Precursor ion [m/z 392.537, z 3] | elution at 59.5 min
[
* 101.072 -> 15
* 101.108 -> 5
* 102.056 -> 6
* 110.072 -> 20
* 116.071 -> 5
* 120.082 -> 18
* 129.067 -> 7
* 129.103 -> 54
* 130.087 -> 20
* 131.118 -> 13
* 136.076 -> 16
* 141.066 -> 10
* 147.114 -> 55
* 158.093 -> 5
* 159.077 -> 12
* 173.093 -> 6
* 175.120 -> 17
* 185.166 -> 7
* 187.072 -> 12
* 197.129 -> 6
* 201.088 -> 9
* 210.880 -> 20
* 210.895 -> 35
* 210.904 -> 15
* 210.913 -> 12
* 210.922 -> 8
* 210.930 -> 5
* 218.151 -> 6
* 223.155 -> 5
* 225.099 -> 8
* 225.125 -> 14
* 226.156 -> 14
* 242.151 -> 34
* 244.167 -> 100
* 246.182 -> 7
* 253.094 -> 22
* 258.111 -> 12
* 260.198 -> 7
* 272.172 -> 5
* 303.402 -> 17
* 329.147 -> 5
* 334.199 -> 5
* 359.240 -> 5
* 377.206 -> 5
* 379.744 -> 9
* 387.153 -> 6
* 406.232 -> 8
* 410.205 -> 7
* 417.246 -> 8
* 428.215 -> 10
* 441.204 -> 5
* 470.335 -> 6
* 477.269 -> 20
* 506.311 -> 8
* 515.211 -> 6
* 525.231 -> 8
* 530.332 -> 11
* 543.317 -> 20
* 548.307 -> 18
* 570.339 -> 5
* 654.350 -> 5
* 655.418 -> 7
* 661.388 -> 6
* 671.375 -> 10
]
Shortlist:
#1 GEAEQLAASTAK 0.99
Chemical formula: C48H82N14O20; Theoretical neutral mass: 1174.5830 Da; Bond coverage: 9 of 11; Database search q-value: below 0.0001; Stretches of unproven order: G1-E2, S9-T10
Peak assignments:
  147.114 y1 +K
  218.151 y2 +A
  406.232 y4 +ST
  477.269 y5 +A
  548.307 y6 +A
  661.388 y7 +L
  187.072 b2 +GE
  258.111 b3 +A
  387.153 b4 +E
  515.211 b5 +Q
  129.103 y1-H2O
  130.087 y1-NH3
  159.077 a2
  329.147 AEQ internal
  101.072 imm Q
  101.108 imm K
  102.056 imm E

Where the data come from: Source species: Drosophila melanogaster. Proteolysis: trypsin. The data were collected using HCD fragmentation.